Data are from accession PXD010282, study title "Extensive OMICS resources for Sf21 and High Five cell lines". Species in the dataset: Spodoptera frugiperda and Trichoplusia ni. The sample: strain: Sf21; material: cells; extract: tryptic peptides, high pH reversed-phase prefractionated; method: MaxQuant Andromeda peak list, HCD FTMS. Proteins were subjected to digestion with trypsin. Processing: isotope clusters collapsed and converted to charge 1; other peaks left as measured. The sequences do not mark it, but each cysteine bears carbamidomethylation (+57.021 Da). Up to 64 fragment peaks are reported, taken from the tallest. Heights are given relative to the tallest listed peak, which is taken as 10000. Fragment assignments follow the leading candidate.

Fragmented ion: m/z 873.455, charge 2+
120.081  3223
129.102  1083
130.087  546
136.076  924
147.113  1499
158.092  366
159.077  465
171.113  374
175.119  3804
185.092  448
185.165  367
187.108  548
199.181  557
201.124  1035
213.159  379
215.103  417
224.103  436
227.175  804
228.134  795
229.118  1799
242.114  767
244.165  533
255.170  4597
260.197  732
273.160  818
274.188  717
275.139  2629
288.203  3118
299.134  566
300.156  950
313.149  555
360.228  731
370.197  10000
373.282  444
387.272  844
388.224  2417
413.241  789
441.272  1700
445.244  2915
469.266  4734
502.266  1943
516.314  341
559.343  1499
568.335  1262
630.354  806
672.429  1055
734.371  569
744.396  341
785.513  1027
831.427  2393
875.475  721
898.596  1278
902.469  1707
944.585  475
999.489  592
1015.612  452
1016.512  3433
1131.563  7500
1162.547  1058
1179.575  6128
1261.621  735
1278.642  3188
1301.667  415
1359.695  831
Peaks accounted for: 175.119 y1 +R, 288.203 y2 +L, 734.371 y6, 1131.563 y10, 1301.667 y12 +GL, 275.139 b2 +[Formyl]-VF, 388.224 b3 +L, 445.244 b4 +G, 502.266 b5 +G, 158.092 y1-NH3, 360.228 a3, 228.134 internal LGG, 299.134 internal PSN, 120.081 immonium F
Rank 1: [Formyl]-VFLGGLPSNVTETDLR (0.90)
Mods: formylation on the N-terminus | Matched intensity: 31% | Cleavages seen: 8 of 15 | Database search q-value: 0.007